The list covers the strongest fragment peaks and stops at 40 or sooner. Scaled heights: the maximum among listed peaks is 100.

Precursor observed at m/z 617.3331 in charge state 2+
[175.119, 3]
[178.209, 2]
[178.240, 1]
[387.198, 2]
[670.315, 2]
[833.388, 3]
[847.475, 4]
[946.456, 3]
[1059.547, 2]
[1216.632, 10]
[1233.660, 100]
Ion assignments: 175.119: y1, 847.475: y7, 387.198: b3, 670.315: b6, 946.456: b8, 1059.547: b9, 1233.660: prec
Peptide call: RTEPGEYLIR
Confidence in the match: very likely, 90%
Mods: none | Theoretical neutral mass: 1232.6513 Da | Precursor mass error: +0.3 ppm | Matched intensity: 88% | Bonds covered: 4 of 9 | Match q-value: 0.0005 | Neutral mass: 1232.652 Da

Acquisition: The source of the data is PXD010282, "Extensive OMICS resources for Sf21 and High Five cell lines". Organisms in this study: Spodoptera frugiperda and Trichoplusia ni. Sample details: strain: High Five; material: cells; extract: tryptic peptides, high pH reversed-phase prefractionated; method: MaxQuant Andromeda peak list, HCD FTMS. Digestion of the proteins employed trypsin. Fragment peaks have been charge-reduced to 1+ wherever their charge could be determined.